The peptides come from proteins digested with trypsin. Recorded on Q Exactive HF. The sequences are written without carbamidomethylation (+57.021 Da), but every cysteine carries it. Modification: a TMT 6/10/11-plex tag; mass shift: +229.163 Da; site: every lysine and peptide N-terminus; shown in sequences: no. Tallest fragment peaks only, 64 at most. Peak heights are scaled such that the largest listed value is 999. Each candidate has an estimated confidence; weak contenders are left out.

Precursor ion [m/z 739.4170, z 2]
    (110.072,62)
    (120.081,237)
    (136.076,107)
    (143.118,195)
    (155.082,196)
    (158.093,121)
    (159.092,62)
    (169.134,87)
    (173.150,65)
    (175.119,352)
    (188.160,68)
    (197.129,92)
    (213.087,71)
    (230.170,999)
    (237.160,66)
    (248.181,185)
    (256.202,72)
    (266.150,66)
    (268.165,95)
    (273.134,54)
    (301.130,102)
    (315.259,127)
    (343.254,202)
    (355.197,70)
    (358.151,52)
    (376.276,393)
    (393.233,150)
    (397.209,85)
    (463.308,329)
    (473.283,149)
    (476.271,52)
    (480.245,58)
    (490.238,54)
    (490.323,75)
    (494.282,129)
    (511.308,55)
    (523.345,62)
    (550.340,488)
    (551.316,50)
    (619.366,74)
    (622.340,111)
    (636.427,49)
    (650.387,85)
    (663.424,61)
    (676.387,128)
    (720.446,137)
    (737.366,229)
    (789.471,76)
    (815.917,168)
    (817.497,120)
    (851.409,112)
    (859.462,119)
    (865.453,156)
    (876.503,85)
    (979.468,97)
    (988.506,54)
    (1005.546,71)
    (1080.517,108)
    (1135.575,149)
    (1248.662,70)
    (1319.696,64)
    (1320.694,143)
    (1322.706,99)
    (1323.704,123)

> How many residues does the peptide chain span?
It contains 11 residues.

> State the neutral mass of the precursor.
1476.819 Da, which is the difference m/z − 1.00728 multiplied by 2.

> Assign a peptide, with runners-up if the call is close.
1. LFEGISEAQVR (confidence 99%)

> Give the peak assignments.
120.081 imm(F); 158.093 y1-NH3; 175.119 y1; 230.170 cleaved tag; 315.259 a1; 343.254 b1; 473.283 y4; 490.323 b2; 619.366 b3; 676.387 b4; 789.471 b5; 859.462 y8; 876.503 b6; 988.506 y9; 1005.546 b7; 1135.575 y10

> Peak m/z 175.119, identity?
The ion at m/z 175.119 is y1, corresponding to the last residue (R), charge 1+.

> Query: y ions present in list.
y1, y4, y8, y9 and y10.

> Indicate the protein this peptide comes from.
Hydrophobe/amphiphile efflux-1 HAE1 (Synpcc7942_2369, Q31KM0), residues 656 to 666 (shared; other genes: 1).

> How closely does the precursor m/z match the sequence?
Theoretical m/z 739.4142; mass error +3.7 ppm.